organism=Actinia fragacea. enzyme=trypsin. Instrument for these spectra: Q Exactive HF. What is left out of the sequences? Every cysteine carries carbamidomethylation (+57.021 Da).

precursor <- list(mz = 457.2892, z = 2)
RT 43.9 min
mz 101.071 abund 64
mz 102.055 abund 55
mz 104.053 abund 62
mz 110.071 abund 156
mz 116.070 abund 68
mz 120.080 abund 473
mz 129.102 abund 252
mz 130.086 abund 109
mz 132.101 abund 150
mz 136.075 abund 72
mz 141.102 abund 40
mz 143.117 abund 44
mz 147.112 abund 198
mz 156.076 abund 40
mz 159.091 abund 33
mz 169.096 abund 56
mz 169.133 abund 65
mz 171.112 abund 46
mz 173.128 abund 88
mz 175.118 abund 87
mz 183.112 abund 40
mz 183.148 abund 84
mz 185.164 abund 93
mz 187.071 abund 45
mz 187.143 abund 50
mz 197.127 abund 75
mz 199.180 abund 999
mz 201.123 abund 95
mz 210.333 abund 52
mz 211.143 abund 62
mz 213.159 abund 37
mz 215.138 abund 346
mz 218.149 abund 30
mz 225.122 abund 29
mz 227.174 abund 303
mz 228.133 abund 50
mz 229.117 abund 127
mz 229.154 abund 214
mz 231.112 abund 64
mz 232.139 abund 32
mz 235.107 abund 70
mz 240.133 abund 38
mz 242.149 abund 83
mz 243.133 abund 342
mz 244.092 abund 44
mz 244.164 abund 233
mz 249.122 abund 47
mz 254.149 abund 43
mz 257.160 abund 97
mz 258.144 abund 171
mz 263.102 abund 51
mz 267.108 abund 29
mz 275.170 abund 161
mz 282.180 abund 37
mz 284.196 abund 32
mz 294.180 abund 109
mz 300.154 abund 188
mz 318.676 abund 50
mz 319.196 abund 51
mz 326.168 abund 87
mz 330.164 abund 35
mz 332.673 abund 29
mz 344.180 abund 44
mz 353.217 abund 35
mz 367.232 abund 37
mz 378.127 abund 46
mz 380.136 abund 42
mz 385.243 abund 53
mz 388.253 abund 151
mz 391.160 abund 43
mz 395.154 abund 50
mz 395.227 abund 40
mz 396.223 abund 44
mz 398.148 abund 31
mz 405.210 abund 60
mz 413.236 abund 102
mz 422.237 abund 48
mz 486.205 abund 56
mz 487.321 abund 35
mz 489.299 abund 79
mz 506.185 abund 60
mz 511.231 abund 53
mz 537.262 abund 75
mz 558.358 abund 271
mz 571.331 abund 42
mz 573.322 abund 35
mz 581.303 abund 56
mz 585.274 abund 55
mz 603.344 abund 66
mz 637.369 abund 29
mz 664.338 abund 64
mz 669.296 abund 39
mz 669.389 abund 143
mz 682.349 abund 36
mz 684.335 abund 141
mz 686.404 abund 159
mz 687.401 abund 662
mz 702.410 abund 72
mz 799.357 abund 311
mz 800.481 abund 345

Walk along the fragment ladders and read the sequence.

With m/z 457.2892 and charge 2+, the precursor has a neutral mass of 912.564 Da.

y series, read from the C-terminus, beginning at water plus a proton (19.018):
y1 147.112: +128.094 = K
y2 275.170: +128.058 = Q
y3 388.253: +113.083 = L/I
y5 558.358: +170.105 = a mass that would fit A + V, or G + L/I
y6 687.401: +129.043 = E
y7 800.481: +113.080 = L/I
Between the last y ion and the whole peptide (MH+): 113.09 = L/I

b ladder as read from the N-terminus, with a proton (1.007) as the base:
b2 227.174: +226.167 = a mass that would fit L/I + L/I
b 413.236: +186.062 = a mass that would fit W, or A + D, or E + G

From b 413.236, y 558.358 and the neutral mass: 57.02 = G
From b 413.236, y 388.253 and the neutral mass: 113.09 = L/I

The assignment is ILEGLLQK, and calculation gives its mass as 912.564 Da. The masses do not tell L from I, so that choice is not read from the ladders.

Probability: 99%
Identified fragments:
imm Q 101.07
imm E 102.06
y1-H2O 129.10
y1-NH3 130.09
y1 147.11
a2 199.18
b2 227.17
y2-H2O 257.16
y2-NH3 258.14
y2 275.17
int(GLL) 284.20
int(LEG) 300.15
a4 385.24
y3 388.25
b4-H2O 395.23
b4 413.24
y5 558.36
y6-H2O 669.39
y6 687.40
y7 800.48